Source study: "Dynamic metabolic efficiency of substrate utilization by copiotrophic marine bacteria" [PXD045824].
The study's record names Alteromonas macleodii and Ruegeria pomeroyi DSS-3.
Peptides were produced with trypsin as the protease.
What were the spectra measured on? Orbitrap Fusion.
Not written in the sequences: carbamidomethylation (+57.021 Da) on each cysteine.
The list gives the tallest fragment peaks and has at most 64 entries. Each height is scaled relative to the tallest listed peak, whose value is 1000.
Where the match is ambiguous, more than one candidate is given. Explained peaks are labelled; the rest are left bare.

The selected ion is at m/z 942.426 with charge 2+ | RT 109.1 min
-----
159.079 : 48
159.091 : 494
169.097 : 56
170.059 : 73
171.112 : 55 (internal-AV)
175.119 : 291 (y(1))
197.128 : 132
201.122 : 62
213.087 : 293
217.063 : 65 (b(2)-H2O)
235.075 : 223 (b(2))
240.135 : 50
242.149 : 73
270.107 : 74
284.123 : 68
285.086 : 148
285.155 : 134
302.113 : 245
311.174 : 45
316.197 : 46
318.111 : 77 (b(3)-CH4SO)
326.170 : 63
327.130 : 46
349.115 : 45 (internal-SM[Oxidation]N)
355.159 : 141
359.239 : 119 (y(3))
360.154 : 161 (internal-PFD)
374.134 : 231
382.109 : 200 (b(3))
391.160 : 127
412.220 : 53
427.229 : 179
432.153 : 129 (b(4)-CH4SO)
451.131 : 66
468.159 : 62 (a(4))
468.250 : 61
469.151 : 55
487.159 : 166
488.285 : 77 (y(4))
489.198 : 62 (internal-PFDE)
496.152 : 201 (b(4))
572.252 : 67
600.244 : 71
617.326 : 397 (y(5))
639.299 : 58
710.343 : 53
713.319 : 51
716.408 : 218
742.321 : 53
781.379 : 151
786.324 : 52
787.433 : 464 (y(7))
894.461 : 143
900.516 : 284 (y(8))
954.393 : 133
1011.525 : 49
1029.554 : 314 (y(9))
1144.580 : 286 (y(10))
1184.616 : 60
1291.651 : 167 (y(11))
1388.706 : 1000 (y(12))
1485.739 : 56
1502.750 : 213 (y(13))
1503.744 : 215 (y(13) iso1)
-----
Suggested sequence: M[Oxidation]SM[Oxidation]NPFDEIAVEEAIR
Chance of being right: 99%
Modifications: oxidation on M1 and oxidation on M3
Theoretical neutral mass: 1882.8441 Da
Observed mass: 1882.837 Da
Residues the ladder does not order: M1-S2, A10-V11, A14-I15
Further peaks fit a co-eluting peptide: AAVGQPDAAICGGPDIWDA (2+, m/z 942.43): b(3) 242.149, y(3) 391.160, b(5) 427.229, b(8) 710.343, b(9) 781.379